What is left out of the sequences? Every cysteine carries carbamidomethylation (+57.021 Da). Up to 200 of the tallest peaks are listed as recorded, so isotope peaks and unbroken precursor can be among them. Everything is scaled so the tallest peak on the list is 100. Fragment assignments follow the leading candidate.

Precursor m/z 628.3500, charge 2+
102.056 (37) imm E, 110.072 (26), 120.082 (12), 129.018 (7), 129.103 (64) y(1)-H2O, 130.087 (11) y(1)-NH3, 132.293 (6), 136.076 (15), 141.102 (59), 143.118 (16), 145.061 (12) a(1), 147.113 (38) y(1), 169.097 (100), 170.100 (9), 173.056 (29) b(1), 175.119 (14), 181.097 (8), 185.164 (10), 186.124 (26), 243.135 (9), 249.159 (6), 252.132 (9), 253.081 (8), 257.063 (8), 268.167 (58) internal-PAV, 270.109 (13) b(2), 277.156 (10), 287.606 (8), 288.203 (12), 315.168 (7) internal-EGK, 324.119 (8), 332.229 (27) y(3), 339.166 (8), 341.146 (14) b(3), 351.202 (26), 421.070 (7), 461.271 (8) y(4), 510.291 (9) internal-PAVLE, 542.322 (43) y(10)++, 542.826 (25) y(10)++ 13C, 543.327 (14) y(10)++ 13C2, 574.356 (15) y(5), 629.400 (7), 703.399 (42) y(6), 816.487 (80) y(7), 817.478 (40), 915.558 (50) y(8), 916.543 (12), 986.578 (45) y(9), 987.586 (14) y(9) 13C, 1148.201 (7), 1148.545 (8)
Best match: [+43.0058]-EPAVLELEGKK (confidence 0.99)
Modified residues: carbamylation on the N-terminus

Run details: Source organism: Homo sapiens. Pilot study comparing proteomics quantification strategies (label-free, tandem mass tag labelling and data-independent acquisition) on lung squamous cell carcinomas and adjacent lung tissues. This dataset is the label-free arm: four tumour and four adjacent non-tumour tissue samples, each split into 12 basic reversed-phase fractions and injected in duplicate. The sample: material: lung tissue; clinical group: lung squamous cell carcinoma tumor; method: label-free LC-MS/MS, Q Exactive, basic reversed-phase fractionation; fraction: bRPLC fraction 01. Enzymatic digestion was performed using trypsin. Ion dissociation was performed by HCD.